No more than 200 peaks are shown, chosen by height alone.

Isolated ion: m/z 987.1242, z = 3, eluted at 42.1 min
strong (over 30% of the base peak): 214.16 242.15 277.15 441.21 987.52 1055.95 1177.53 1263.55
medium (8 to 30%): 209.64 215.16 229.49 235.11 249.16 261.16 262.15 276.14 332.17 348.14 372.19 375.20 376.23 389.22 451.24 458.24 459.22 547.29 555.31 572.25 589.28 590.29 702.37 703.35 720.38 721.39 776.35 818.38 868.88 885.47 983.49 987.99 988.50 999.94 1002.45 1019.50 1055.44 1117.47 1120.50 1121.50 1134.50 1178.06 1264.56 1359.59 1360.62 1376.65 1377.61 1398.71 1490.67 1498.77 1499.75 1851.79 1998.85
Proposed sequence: QIFSMLLQFDDMNIEDDKNDTANNK - 99%
Modified residues: none; Intensity explained: 58%; Bond coverage: 15 of 24
Fragment annotation: y2 (261.16) | y3 (375.20) | y5 (547.29) | y7 (776.35) | y9 (1019.50) | y10 (1134.50) | y11 (1263.55) | y12 (1376.65) | y13 (1490.67) | y15²⁺ (868.88) | y16 (1851.79) | y17 (1998.85) | y17²⁺ (999.94) | y19²⁺ (1120.50) | y23²⁺ (1359.59) | b2 (242.15) | b3 (389.22) | b6 (720.38) | y9-NH3 (1002.45) | y10-NH3 (1117.47) | y18-NH3²⁺ (1055.44) | b3-NH3 (372.19) | b4-H2O (458.24) | b4-NH3 (459.22) | b5-H2O (589.28) | b6-H2O (702.37) | b6-NH3 (703.35) | a2 (214.16) | internal-FS (235.11) | internal-QF (276.14) | internal-SML (332.17) | a2 isotope (215.16) | y18-NH3²⁺ isotope (1055.95) | y11 isotope (1264.56)

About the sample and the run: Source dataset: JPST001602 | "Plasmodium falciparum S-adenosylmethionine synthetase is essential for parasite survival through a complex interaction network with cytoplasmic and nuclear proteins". Sample details: organism: Plasmodium falciparum; strain: NF54; extract: streptavidin pull-down of biotinylated proteins; method: nanoLC-MS/MS Orbitrap Exploris 480 DDA positive mode. The protease used was trypsin. Spectra were acquired by HCD fragmentation.